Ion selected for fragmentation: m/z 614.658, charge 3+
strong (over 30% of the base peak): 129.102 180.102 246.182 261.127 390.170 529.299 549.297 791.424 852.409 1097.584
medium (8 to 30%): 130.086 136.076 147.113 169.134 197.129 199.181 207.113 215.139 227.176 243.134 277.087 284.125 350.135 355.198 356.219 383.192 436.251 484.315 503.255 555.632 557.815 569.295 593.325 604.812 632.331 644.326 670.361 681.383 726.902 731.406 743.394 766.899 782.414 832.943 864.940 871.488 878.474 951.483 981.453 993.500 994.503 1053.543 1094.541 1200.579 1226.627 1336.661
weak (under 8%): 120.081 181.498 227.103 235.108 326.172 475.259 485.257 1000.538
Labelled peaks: {"y1-H2O": 129.102, "y1-NH3": 130.086, "y1": 147.113, "b2-CH4SO": 197.129, "int LL-CO": 199.181, "int EL-CO": 215.139, "int EP": 227.103, "int LL": 227.176, "int EL": 243.134, "y2": 246.182, "b2": 261.127, "int M(ox)E": 277.087, "int DPA": 284.125, "b3-CH4SO": 326.172, "int PEK": 355.198, "int ELL": 356.219, "int VDPA": 383.192, "b3": 390.170, "y8^2": 436.251, "a4": 475.259, "b4": 503.255, "y5": 529.299, "y10^2": 549.297, "int PEKVD": 569.295, "precursor-CH4SO^3": 593.325, "y11-H2O^2": 604.812, "y6": 644.326, "y12^2": 670.361, "b6-CH4SO": 681.383, "y13^2": 726.902, "y7": 743.394, "y14-H2O^2": 782.414, "y14^2": 791.424, "y15-CH4SO^2": 832.943, "y15^2": 864.940, "y8": 871.488, "y9": 1000.538, "y10": 1097.584, "y11": 1226.627}
Matches: {"LM(ox)ELLEPEKVDPADVK": 0.99}
PTMs: oxidation on M2
Bonds covered: 13 of 15
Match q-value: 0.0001
Measured neutral mass: 1840.952 Da

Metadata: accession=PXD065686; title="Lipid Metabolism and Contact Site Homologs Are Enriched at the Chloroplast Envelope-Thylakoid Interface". The sample analysed here came from Lathyrus oleraceus. Experimental condition: material: chloroplast membrane fraction; extract: sucrose gradient membrane fraction, in-gel tryptic digest. The protease used was trypsin. Instrument used: Orbitrap Eclipse.